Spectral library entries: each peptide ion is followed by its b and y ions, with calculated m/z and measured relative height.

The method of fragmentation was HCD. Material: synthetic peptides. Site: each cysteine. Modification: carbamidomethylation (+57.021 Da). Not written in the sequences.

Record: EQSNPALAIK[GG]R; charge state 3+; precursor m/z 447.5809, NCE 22
601.378:1.00 (y4)
441.780:0.93 (y7(2+))
714.462:0.93 (y5)
530.341:0.47 (y3)
459.183:0.43 (b4)
627.273:0.40 (b6)
542.317:0.29 (y9(2+))
417.257:0.27 (y2)
301.193:0.21 (y4(2+))
357.735:0.18 (y5(2+))
556.236:0.18 (b5)
498.801:0.12 (y8(2+))
265.674:0.10 (y3(2+))
175.119:0.07 (y1)
740.357:0.07 (b7)
882.552:0.05 (y7)
811.394:0.04 (b8)
258.108:0.03 (b2)
785.499:0.03 (y6)

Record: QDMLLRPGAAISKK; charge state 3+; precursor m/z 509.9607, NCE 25
520.832:1.00 (y10(2+))
464.290:0.50 (y9(2+))
577.374:0.47 (y11(2+))
642.895:0.34 (y12(2+))
700.408:0.16 (y13(2+))
147.113:0.09 (y1)
244.093:0.09 (b2)
771.472:0.09 (y8)
386.240:0.06 (y8(2+))
375.133:0.03 (b3)
475.324:0.03 (y4)

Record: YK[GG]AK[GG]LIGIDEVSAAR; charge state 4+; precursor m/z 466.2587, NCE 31
404.225:1.00 (y4)
317.193:0.21 (y3)
246.156:0.14 (y2)
503.294:0.13 (y5)
175.119:0.10 (y1)
136.074:0.09 (imm Y)
832.468:0.07 (b5)
945.552:0.07 (b6)
406.208:0.06 (b2)
615.846:0.06 (b9(2+))
202.616:0.05 (y4(2+))
719.383:0.05 (b4)
747.363:0.05 (y7)
473.279:0.04 (b6(2+))
477.246:0.04 (b3)
632.336:0.04 (y6)
680.367:0.04 (b10(2+))
1002.573:0.04 (b7)
501.790:0.03 (b7(2+))
558.332:0.03 (b8(2+))
416.737:0.02 (b5(2+))
1115.657:0.02 (b8)
252.150:0.01 (y5(2+))
917.469:0.01 (y9)

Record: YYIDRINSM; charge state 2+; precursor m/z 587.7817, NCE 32
848.429:1.00 (y7)
735.345:0.30 (y6)
1011.493:0.24 (y8)
327.134:0.17 (b2)
150.058:0.11 (y1)
237.090:0.10 (y2)
620.318:0.10 (y5)
711.346:0.07 (b5)
938.473:0.07 (b7)
824.430:0.03 (b6)
1025.505:0.03 (b8)

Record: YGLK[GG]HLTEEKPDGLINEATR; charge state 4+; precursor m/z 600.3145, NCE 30
590.289:1.00 (y5)
848.439:0.54 (b14(2+))
745.729:0.33 (y19(3+))
347.204:0.26 (y3)
476.246:0.25 (y4)
703.373:0.24 (y6)
786.897:0.24 (y14(2+))
1085.559:0.16 (y10)
713.373:0.15 (b5)
565.962:0.12 (b14(3+))
726.722:0.12 (y18(3+))
543.283:0.10 (y10(2+))
689.027:0.10 (y17(3+))
873.479:0.10 (y8)
791.897:0.09 (b13(2+))
843.439:0.09 (y15(2+))
904.981:0.09 (b15(2+))
911.968:0.09 (y16(2+))
763.386:0.08 (b12(2+))
276.167:0.07 (y2)
736.373:0.07 (y13(2+))
826.457:0.07 (b6)
175.119:0.06 (y1)
221.092:0.06 (b2)
295.648:0.06 (y5(2+))
352.190:0.06 (y6(2+))
357.190:0.06 (b5(2+))
413.732:0.06 (b6(2+))
509.260:0.06 (b12(3+))
464.256:0.05 (b7(2+))
576.314:0.05 (b4)
607.330:0.05 (y11(2+))
671.852:0.05 (y12(2+))
593.299:0.04 (b9(2+))
603.656:0.04 (b15(3+))
608.315:0.04 (y16(3+))
657.346:0.04 (b10(2+))
962.002:0.04 (b16(2+))
1185.590:0.04 (b9)
816.457:0.03 (y7)
927.505:0.03 (b7)
988.506:0.03 (y9)
1056.547:0.03 (b8)
641.671:0.02 (b16(3+))
528.267:0.01 (b13(3+))
708.364:0.01 (b18(3+))

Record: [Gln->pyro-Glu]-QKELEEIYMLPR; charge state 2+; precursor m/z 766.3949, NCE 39
369.177:1.00 (b3)
240.134:0.94 (b2)
272.172:0.84 (y2)
679.360:0.81 (y5)
921.486:0.63 (y7)
1050.529:0.63 (y8)
792.444:0.55 (y6)
516.296:0.36 (y4)
385.256:0.31 (y3)
175.119:0.30 (y1)
1163.613:0.29 (y9)
482.261:0.22 (b4)
1292.656:0.11 (y10)
611.304:0.06 (b5)
740.346:0.04 (b6)
461.247:0.01 (y7(2+))
853.430:0.01 (b7)

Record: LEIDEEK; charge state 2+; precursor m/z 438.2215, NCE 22
633.309:1.00 (y5)
243.134:0.53 (b2)
762.352:0.35 (y6)
520.225:0.14 (y4)
276.155:0.05 (y2)
405.198:0.03 (y3)
356.218:0.02 (b3)
147.113:0.01 (y1)
317.158:0.01 (y5(2+))

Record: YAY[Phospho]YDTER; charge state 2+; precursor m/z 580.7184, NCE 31
926.329:1.00 (y6)
997.366:0.70 (y7)
683.299:0.52 (y5)
235.108:0.33 (b2)
405.209:0.30 (y3)
478.137:0.24 (b3)
520.236:0.22 (y4)
499.187:0.17 (y7(2+))
175.119:0.16 (y1)
304.162:0.05 (y2)
756.228:0.02 (b5)
641.201:0.01 (b4)

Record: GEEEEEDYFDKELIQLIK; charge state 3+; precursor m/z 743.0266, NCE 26
1021.004:1.00 (y16(2+))
187.071:0.88 (b2)
956.483:0.74 (y15(2+))
891.962:0.65 (y14(2+))
827.440:0.48 (y13(2+))
762.919:0.25 (y12(2+))
316.114:0.23 (b3)
614.424:0.22 (y5)
705.406:0.19 (y11(2+))
501.340:0.13 (y4)
147.113:0.12 (y1)
623.874:0.12 (y10(2+))
260.197:0.11 (y2)
445.157:0.10 (b4)
727.508:0.10 (y6)
373.281:0.07 (y3)
492.826:0.07 (y8(2+))
550.340:0.07 (y9(2+))
574.199:0.05 (b5)
856.550:0.05 (y7)
750.786:0.03 (b12(2+))
1099.672:0.03 (y9)
1246.741:0.03 (y10)
984.645:0.02 (y8)
307.715:0.01 (y5(2+))
364.257:0.01 (y6(2+))
703.242:0.01 (b6)

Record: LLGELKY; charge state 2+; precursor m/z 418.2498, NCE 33
310.176:1.00 (y2)
609.324:0.92 (y5)
722.408:0.39 (y6)
423.260:0.36 (y3)
227.175:0.27 (b2)
413.239:0.20 (b4)
182.081:0.17 (y1)
552.303:0.05 (y4)
284.197:0.04 (b3)
361.708:0.02 (y6(2+))